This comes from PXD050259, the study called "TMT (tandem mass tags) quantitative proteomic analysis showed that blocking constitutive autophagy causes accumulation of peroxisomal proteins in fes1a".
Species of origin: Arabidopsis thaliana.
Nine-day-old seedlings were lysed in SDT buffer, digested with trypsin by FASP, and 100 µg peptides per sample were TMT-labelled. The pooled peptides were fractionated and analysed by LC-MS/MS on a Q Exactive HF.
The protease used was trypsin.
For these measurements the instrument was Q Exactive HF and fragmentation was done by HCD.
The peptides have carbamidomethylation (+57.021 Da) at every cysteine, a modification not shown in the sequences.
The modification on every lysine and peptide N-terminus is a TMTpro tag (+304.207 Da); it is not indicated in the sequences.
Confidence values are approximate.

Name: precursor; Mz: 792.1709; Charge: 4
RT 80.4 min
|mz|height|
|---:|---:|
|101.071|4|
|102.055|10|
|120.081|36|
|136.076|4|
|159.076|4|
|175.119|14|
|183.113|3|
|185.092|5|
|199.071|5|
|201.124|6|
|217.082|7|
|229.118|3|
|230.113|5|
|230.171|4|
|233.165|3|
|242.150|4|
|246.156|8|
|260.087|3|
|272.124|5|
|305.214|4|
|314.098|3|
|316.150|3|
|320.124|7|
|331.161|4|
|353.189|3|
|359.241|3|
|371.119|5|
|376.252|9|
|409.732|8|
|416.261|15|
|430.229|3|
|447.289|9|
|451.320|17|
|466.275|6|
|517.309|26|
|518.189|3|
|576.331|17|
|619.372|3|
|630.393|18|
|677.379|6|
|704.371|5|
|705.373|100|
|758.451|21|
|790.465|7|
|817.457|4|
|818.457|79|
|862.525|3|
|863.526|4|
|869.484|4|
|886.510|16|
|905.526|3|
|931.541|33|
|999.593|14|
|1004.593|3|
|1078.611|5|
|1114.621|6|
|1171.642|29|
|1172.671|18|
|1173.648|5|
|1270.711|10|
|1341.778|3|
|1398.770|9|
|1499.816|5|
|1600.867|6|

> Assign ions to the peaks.
immonium Q 101.071; immonium E 102.055; immonium F 120.081; int TG 159.076; y1 175.119; int VT-H2O 183.113; int SE-H2O 199.071; int VT 201.124; int SE 217.082; int EV 229.118; int TGA 230.113; int LQ 242.150; y2 246.156; int GDS 260.087; int VGD 272.124; tag ion 305.214; int SEV 316.150; int FGD 320.124; int TTGA 331.161; y3 359.241; b1 376.252; y4 416.261; b2 447.289; y5 517.309; b3 576.331; y6 630.393; a4 677.379; b4 705.373; y7 758.451; a5 790.465; b5 818.457; y8-NH3 869.484; y8 886.510; b6 931.541; y9 999.593; b7 1078.611; y10 1114.621; y11 1171.642; y12 1270.711; y14 1398.770; y15 1499.816; y16 1600.867

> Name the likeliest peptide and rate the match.
AAEEIIFGDSEVTTGAVGDLQQITGLAR
Match confidence: 99%

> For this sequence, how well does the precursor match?
Taking 792.1704 as the calculated m/z, the error equals +0.6 ppm.